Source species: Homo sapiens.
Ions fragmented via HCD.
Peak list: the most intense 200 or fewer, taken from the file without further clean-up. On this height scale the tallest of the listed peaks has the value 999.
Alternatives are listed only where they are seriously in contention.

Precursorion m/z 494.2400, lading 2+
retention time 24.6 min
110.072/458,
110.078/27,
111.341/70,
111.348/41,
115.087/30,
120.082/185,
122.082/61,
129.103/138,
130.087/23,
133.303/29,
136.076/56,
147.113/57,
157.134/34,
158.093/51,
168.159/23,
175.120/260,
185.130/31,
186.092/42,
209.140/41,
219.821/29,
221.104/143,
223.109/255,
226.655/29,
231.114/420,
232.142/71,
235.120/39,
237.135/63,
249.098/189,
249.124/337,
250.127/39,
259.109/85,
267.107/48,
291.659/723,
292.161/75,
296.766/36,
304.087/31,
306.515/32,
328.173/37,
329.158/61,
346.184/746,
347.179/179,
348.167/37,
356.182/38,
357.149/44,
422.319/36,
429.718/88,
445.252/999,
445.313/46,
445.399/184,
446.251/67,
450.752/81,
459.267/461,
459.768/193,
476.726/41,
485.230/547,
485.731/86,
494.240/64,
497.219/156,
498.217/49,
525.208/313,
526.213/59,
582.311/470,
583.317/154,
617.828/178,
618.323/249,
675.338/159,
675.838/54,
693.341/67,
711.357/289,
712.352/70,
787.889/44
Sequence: EFEHVNGR, 0.90
Modifications: none
Formula: C42H62N14O14
Theoretical neutral mass: 986.4570 Da
Mass error: +8.6 ppm
Bond coverage: 7 of 7
Protein match: Chromodomain-helicase-DNA-binding protein 4 (CHD4, Q14839)
Protein positions: 1508-1515
Organism: Homo sapiens
Measured neutral mass: 986.465 Da
Ions assigned: y1 = 175.120, y2 = 232.142, y3 = 346.184, y4 = 445.252, y5 = 582.311, y5++ = 291.659, y6 = 711.357, y6++ = 356.182, y7++ = 429.718, y1-NH3 = 158.093, y3-H2O = 328.173, y3-NH3 = 329.158, y6-H2O = 693.341, y6-H2O++ = 347.179, b2-H2O = 259.109, b4-H2O = 525.208, a2 = 249.124, precursor-H2O++ = 485.230, precursor++ = 494.240, int. HV-CO = 209.140, int. HV = 237.135, int. EH-H2O = 249.098, int. EH = 267.107, immonium H = 110.072, immonium F = 120.082, a2 isotope = 250.127, y5++ isotope = 292.161, precursor-H2O++ isotope = 485.731, b4-H2O isotope = 526.213, y5 isotope = 583.317